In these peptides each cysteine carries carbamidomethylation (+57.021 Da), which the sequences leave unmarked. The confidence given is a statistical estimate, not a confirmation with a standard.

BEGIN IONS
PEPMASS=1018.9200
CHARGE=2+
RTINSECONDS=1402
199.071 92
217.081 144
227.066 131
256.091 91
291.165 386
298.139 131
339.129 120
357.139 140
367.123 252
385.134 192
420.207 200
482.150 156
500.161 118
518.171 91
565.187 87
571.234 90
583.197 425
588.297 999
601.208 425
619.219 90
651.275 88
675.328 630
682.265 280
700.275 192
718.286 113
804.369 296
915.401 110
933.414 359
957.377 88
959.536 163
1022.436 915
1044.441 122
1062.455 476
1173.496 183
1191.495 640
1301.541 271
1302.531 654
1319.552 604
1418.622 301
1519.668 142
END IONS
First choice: EN[Deamidated]GTDTVQEEEESPAEGSK [firm, 99%]
Modifications: deamidation on N2
Chemical formula: C80H125N21O41
Monoisotopic mass: 2035.8342 Da
Bonds covered: 11 of 18
Neutral mass: 2035.825 Da
Assignments: 217.081 = a2; 227.066 = b2-H2O; 291.165 = y3; 298.139 = internal PAE; 385.134 = b4-H2O; 420.207 = y4; 500.161 = b5-H2O; 518.171 = b5; 588.297 = y6; 601.208 = b6-H2O; 619.219 = b6; 651.275 = y12-H2O 2+; 675.328 = y7; 700.275 = b7-H2O; 718.286 = b7; 804.369 = y8; 915.401 = y9-H2O; 933.414 = y9; 957.377 = b9-H2O; 1044.441 = y10-H2O; 1062.455 = y10; 1173.496 = y11-H2O; 1191.495 = y11; 1301.541 = y12-H2O; 1302.531 = y12-NH3; 1319.552 = y12; 1418.622 = y13; 1519.668 = y14

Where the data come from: In terms of species, the sample is from Homo sapiens. Experimental condition: strain: HEK293; material: cells; extract: total proteome; method: SILAC labelling; fraction: 04. Protease: trypsin. MS/MS fragmentation: HCD.